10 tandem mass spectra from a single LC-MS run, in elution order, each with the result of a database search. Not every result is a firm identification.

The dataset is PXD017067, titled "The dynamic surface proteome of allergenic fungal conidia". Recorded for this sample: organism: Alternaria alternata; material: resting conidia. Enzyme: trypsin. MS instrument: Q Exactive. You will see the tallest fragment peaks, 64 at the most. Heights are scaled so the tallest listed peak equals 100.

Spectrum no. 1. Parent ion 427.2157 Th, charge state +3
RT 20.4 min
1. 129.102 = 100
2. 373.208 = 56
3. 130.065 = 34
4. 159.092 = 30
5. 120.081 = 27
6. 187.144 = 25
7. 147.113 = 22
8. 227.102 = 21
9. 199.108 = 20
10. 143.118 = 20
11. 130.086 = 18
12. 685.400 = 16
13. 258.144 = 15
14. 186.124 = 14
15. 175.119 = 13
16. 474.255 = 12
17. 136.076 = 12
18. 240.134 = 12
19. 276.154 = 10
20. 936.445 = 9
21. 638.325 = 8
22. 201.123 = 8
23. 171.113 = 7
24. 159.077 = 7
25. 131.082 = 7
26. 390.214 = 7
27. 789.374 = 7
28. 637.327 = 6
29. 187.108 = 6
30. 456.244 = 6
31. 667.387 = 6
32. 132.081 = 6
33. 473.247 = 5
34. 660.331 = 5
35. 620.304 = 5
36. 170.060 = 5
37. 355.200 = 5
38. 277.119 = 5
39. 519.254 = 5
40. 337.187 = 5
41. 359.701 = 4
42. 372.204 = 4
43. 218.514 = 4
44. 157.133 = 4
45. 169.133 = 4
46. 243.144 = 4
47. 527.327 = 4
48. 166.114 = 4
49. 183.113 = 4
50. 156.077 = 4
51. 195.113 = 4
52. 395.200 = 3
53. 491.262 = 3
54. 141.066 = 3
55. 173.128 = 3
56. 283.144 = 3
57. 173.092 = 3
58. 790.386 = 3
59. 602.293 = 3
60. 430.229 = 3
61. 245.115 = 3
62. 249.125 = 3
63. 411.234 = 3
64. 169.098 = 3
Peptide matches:
1) TGGKFEWTPEK (0.99)
Chemical formula: C59H86N14O18
Precursor error: +0.6 ppm
Cleavages seen: 8 of 10
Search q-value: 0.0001
Specificity: one end was not made by the enzyme
Peak identities: 129.102 (y1-H2O), 373.208 (y3), 159.092 (immonium W), 120.081 (immonium F), 147.113 (y1), 130.086 (y1-NH3), 258.144 (y2-H2O), 474.255 (y4), 276.154 (y2), 936.445 (y7), 159.077 (b2), 131.082 (a2), 390.214 (internal GGKF), 789.374 (y6), 187.108 (y3^2), 456.244 (y4-H2O), 473.247 (b5-H2O), 660.331 (y5), 620.304 (b6), 355.200 (y3-H2O), 243.144 (internal GGK), 491.262 (b5), 141.066 (b2-H2O), 602.293 (b6-H2O)

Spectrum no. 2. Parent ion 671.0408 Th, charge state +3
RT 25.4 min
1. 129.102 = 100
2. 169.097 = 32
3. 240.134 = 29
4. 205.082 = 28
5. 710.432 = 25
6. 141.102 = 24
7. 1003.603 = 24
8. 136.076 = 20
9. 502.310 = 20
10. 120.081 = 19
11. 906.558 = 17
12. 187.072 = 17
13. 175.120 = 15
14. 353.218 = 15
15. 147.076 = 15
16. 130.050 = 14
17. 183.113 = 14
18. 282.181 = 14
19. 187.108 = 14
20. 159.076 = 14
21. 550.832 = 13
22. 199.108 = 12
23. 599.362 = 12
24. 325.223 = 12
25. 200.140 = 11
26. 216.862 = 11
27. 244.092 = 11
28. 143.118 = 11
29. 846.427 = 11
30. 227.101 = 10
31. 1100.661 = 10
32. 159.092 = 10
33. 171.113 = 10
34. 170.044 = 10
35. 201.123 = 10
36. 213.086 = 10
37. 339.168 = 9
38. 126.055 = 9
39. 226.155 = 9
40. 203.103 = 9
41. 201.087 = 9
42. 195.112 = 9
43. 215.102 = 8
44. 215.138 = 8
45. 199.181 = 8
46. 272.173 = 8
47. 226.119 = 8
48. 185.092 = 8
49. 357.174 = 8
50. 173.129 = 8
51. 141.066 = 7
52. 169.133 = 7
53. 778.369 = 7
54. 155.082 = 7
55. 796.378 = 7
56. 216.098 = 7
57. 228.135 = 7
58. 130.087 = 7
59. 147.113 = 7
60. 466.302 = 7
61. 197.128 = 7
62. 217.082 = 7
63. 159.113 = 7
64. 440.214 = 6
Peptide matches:
1) QVETPTGTPPPPVPVNPKR (0.90)
Chemical formula: C90H147N25O27
Precursor error: +5.3 ppm
Cleavages seen: 8 of 18
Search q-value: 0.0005
Protein match: Uncharacterized protein (AA0117_g5963, A0A177DPG3)
Specificity: one end was not made by the enzyme
Peak identities: 710.432 (y6), 1003.603 (y9), 502.310 (y9^2), 906.558 (y8), 175.120 (y1), 550.832 (y10^2), 599.362 (y11^2), 200.140 (a2), 1100.661 (y10), 339.168 (b3-H2O), 357.174 (b3), 796.378 (b8-H2O), 228.135 (b2), 440.214 (b4-H2O)

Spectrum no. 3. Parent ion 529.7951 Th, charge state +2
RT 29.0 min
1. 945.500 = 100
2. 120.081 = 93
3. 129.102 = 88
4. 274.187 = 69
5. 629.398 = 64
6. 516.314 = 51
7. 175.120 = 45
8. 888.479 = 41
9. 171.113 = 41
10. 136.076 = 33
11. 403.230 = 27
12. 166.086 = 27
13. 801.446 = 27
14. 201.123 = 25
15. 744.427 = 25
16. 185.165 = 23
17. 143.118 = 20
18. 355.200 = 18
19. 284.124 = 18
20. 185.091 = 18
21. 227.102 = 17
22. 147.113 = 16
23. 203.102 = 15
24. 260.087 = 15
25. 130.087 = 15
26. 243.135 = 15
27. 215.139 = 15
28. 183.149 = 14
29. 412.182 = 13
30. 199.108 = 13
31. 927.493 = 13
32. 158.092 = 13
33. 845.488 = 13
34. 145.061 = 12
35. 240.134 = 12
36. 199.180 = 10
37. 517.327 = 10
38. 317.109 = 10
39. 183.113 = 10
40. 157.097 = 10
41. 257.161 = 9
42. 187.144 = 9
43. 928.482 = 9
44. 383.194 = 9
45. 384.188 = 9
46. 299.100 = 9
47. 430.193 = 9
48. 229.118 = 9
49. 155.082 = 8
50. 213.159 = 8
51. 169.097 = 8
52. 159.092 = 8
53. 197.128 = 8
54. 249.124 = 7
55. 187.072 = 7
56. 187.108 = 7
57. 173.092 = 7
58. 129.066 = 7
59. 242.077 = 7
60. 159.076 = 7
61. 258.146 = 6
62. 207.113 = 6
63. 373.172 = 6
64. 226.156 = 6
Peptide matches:
1) IGSGDIIEVR (0.99)
Chemical formula: C45H79N13O16
Precursor error: -1.1 ppm
Cleavages seen: 9 of 9
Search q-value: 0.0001
Specificity: one end was not made by the enzyme
Peak identities: 945.500 (y9), 274.187 (y2), 629.398 (y5), 516.314 (y4), 175.120 (y1), 888.479 (y8), 171.113 (b2), 403.230 (y3), 801.446 (y7), 201.123 (internal DI-CO), 744.427 (y6), 143.118 (a2), 260.087 (internal SGD), 243.135 (internal IE), 215.139 (internal IE-CO), 412.182 (b5-H2O), 927.493 (y9-H2O), 158.092 (y1-NH3), 145.061 (internal GS), 240.134 (b3-H2O), 317.109 (internal GSGD), 257.161 (y2-NH3), 928.482 (y9-NH3), 430.193 (b5), 229.118 (internal DI), 242.077 (internal SGD-H2O), 258.146 (b3), 373.172 (internal SGDI)

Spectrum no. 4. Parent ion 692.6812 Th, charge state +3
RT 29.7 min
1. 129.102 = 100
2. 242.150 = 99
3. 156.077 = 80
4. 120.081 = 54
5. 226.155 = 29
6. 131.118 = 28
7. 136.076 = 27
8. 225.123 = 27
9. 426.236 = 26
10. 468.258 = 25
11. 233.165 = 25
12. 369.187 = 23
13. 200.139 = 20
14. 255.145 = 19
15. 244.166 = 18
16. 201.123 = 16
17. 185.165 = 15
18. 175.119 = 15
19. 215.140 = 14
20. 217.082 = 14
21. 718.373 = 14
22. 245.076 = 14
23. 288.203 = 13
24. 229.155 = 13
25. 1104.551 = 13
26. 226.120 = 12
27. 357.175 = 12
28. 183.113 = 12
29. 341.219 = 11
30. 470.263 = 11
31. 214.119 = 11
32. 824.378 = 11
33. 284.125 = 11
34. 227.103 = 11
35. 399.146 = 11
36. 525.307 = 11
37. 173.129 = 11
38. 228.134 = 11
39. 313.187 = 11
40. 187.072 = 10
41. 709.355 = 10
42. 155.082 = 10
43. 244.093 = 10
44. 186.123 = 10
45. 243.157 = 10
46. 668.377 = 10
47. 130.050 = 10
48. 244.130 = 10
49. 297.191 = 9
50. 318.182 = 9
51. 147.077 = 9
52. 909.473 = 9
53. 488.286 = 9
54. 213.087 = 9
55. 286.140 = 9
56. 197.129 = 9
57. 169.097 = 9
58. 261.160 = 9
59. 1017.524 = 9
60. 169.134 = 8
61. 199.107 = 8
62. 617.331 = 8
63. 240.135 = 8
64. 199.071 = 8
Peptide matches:
1) IQVPKAEPGEDEDTVVNVH (0.90)
Chemical formula: C89H142N24O33
Precursor error: +2.2 ppm
Cleavages seen: 7 of 18
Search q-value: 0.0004
Specificity: one end was not made by the enzyme
Peak identities: 242.150 (b2), 156.077 (y1), 225.123 (b2-NH3), 426.236 (internal PKAE), 468.258 (y4), 369.187 (y3), 255.145 (y2), 226.120 (y4-NH3^2), 341.219 (b3), 284.125 (internal EPG), 313.187 (internal VVN), 668.377 (y6), 297.191 (internal PKA)

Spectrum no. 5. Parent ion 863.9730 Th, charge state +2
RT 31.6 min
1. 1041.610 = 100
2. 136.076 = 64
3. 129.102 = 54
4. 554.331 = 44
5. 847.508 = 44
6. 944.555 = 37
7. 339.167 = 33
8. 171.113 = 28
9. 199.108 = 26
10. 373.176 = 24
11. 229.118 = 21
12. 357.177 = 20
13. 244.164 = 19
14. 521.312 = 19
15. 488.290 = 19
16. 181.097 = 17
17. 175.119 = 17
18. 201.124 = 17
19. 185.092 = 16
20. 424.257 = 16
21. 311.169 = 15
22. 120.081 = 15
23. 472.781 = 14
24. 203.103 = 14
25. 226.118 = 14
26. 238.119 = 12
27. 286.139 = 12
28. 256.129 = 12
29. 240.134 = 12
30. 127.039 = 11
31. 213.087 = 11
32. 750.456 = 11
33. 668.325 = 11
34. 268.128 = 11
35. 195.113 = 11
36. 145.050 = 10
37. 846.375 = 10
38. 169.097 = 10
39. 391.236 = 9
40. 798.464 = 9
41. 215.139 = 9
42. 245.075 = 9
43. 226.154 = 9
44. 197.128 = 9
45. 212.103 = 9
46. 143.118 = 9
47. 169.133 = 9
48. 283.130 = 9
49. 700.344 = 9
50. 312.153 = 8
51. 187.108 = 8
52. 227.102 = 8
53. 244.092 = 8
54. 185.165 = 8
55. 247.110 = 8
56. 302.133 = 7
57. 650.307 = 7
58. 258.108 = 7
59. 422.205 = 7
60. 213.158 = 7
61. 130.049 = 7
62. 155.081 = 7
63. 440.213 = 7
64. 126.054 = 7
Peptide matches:
1) VETPTGTPPPPVPVNPK (0.90)
Chemical formula: C79H127N19O24
Precursor error: +0.8 ppm
Cleavages seen: 7 of 16
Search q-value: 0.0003
Protein match: Uncharacterized protein (AA0117_g5963, A0A177DPG3)
Specificity: one end was not made by the enzyme
Peak identities: 1041.610 (y10), 129.102 (y1-H2O), 554.331 (y5), 847.508 (y8), 944.555 (y9), 229.118 (b2), 357.177 (internal TPTG), 244.164 (y2), 521.312 (y10^2), 488.290 (internal PPPPV), 201.124 (a2), 424.257 (y8^2), 311.169 (internal PVN), 472.781 (y9^2), 238.119 (internal PTG-H2O), 256.129 (internal PTG), 750.456 (y7), 668.325 (b7-H2O), 391.236 (internal PPPV), 226.154 (y2-H2O), 312.153 (b3-H2O)

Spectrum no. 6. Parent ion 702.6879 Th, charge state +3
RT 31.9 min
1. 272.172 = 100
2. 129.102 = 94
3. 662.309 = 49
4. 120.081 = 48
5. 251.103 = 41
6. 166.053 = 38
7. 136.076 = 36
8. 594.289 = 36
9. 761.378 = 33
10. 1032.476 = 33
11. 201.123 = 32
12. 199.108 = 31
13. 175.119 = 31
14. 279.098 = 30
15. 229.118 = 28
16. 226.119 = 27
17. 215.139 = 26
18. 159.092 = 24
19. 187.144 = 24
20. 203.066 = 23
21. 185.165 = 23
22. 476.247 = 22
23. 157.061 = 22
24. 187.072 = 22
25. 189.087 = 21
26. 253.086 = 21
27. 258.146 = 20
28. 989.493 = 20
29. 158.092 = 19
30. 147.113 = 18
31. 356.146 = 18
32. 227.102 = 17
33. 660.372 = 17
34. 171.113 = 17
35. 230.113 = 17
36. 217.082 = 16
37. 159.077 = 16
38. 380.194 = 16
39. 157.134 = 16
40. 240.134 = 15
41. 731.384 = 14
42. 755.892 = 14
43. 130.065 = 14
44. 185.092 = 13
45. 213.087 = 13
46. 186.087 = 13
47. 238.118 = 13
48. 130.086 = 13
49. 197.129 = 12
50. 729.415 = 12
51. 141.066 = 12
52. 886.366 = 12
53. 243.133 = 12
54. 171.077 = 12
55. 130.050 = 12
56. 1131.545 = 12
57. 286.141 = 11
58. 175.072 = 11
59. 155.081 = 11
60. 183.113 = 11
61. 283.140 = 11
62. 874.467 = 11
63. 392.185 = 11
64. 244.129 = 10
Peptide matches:
1) NAPTPSAPGPQVDIVGEGGSQK (0.90)
Chemical formula: C89H144N26O33
Precursor error: +1.4 ppm
Cleavages seen: 8 of 21
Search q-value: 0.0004
Protein match: Glucose-6-phosphate 1-epimerase (AA0117_g11925, A0A177DI20)
Specificity: one end was not made by the enzyme
Peak identities: 129.102 (y1-H2O), 662.309 (y7), 761.378 (y8), 476.247 (y5), 258.146 (y2-NH3), 989.493 (y10), 158.092 (a2), 147.113 (y1), 230.113 (y5-NH3^2), 186.087 (b2), 130.086 (y1-NH3), 283.140 (b3), 874.467 (y9)

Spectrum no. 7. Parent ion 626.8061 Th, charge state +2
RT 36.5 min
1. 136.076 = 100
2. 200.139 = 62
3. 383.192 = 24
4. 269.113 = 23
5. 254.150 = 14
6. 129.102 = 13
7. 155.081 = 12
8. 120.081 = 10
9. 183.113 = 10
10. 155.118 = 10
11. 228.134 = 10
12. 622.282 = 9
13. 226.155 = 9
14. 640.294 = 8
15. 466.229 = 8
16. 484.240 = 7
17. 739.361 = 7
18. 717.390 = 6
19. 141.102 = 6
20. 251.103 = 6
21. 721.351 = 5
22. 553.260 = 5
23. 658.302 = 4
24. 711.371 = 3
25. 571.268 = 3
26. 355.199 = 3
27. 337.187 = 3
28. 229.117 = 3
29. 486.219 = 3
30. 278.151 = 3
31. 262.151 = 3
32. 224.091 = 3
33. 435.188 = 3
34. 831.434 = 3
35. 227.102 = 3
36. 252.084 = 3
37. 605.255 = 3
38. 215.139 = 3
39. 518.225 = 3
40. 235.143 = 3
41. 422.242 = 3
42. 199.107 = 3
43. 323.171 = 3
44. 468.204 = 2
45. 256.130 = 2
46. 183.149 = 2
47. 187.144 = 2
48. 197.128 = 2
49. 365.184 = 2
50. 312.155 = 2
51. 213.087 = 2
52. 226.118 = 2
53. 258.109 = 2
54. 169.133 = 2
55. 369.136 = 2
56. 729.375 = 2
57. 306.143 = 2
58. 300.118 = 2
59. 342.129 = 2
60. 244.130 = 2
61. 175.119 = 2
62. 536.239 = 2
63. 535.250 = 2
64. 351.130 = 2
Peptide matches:
1) NIPGVETSSVYS (0.40)
Peak identities: 136.076 (immonium Y), 200.139 (a2), 383.192 (internal PGVE), 269.113 (y2), 254.150 (internal PGV), 155.081 (internal PG), 228.134 (b2), 484.240 (internal PGVET), 251.103 (y2-H2O), 711.371 (b7), 229.117 (internal VE), 365.184 (b4-NH3)

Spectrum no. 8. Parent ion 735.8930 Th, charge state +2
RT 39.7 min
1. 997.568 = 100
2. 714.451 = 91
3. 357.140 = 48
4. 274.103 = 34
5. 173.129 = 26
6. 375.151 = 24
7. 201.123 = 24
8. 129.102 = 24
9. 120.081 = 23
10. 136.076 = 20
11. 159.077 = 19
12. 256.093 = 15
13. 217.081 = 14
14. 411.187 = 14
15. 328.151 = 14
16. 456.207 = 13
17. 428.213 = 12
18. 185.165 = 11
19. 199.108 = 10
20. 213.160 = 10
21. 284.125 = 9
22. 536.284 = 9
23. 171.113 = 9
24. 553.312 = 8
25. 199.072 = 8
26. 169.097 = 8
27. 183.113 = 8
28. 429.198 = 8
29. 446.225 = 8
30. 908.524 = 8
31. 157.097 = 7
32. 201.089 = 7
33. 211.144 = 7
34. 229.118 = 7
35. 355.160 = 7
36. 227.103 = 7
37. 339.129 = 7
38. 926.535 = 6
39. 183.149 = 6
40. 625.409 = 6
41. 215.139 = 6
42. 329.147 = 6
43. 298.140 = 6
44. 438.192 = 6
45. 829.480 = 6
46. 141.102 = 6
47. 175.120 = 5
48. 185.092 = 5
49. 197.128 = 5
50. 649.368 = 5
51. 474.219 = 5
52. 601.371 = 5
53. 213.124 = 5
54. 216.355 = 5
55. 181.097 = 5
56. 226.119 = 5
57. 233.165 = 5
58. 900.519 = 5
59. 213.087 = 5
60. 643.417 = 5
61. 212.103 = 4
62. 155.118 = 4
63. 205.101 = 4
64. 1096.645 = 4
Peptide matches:
1) TGDTVPADIRIIEA (0.99)
Chemical formula: C63H107N17O23
Precursor error: -0.8 ppm
Cleavages seen: 8 of 13
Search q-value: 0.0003
Protein match: P-type Na(+) transporter (AA0117_g2571, A0A177DSE0)
Specificity: one end was not made by the enzyme
Peak identities: 997.568 (y9), 714.451 (y6), 357.140 (b4-H2O), 274.103 (b3), 173.129 (internal TV-CO), 375.151 (b4), 201.123 (internal TV), 159.077 (b2), 256.093 (b3-H2O), 217.081 (internal DT), 456.207 (b5-H2O), 284.125 (internal PAD), 553.312 (internal PADIR), 199.072 (internal DT-H2O), 169.097 (internal PA), 183.113 (internal TV-H2O), 446.225 (a5), 201.089 (y2-H2O), 229.118 (internal DI), 829.480 (y7), 141.102 (internal PA-CO), 197.128 (internal VP), 474.219 (b5), 601.371 (y5), 900.519 (y8), 1096.645 (y10)

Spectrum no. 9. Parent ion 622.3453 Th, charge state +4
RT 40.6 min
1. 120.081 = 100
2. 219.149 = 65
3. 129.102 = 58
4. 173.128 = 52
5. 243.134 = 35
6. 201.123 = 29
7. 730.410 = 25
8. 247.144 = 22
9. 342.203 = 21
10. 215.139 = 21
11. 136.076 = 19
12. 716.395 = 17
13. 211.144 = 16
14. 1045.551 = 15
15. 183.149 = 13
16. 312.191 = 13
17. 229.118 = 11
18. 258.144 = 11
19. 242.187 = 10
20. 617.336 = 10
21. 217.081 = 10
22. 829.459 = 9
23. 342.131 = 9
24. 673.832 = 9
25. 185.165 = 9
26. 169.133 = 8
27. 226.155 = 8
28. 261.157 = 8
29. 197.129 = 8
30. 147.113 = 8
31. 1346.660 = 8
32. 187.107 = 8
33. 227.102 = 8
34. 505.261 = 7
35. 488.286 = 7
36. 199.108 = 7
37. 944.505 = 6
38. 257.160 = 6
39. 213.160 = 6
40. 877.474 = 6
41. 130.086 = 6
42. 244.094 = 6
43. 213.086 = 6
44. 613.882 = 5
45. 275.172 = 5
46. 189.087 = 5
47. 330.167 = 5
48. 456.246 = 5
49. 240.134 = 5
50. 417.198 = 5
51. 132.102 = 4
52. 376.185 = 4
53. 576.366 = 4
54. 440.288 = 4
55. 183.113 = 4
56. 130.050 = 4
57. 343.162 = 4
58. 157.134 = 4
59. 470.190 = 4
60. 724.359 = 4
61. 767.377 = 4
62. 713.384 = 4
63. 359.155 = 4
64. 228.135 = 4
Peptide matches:
1) FVLEVLKPLTPEDQFPKTEQK (0.90)
Chemical formula: C116H184N26O34
Precursor error: +2.1 ppm
Cleavages seen: 8 of 20
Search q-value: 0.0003
Protein match: Nitroreductase (AA0117_g5200, A0A177DGR6)
Specificity: one end was not made by the enzyme
Peak identities: 120.081 (immonium F), 219.149 (a2), 129.102 (y1-H2O), 730.410 (y6), 247.144 (b2), 342.203 (internal VLE), 312.191 (internal PLT), 258.144 (y2-NH3), 829.459 (precursor^3), 342.131 (internal PED), 673.832 (y11^2), 147.113 (y1), 1346.660 (y11), 505.261 (y4), 257.160 (y2-H2O), 877.474 (y7), 130.086 (y1-NH3), 275.172 (y2), 456.246 (internal PKTE), 440.288 (internal KPLT), 470.190 (internal PEDQ), 724.359 (y12^2), 713.384 (y6-NH3), 359.155 (internal TEQ)

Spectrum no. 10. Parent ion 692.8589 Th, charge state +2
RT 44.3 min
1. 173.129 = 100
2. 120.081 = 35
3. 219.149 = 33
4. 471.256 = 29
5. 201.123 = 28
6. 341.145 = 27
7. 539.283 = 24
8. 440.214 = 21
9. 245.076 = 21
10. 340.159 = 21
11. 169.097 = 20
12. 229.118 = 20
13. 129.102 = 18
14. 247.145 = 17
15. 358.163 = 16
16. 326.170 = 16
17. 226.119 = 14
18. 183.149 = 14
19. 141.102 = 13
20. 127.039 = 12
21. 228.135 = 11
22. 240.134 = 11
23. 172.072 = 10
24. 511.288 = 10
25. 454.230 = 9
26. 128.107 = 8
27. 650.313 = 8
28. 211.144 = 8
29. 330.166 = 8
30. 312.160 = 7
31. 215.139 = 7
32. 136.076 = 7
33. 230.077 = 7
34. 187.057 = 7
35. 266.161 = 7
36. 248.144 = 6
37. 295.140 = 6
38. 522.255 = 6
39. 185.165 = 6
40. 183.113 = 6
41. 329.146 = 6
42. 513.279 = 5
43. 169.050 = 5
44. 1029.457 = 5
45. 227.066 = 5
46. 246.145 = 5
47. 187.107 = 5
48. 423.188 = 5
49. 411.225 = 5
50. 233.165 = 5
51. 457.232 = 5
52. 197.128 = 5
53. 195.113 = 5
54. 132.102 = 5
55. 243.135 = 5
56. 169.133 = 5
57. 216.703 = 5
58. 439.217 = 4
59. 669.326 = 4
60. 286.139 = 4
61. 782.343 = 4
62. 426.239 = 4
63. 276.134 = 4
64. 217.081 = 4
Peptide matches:
1) FVEPIDNVPAGNI (0.75)
Peak identities: 120.081 (immonium F), 219.149 (a2), 471.256 (y5), 539.283 (internal PIDNV), 440.214 (internal PIDN), 340.159 (internal PAGN), 229.118 (y2-NH3), 247.145 (b2), 326.170 (internal VEP), 226.119 (internal PAG), 228.135 (y2-H2O), 454.230 (y5-NH3), 329.146 (internal DNV), 246.145 (y2), 132.102 (y1), 286.139 (y3-NH3)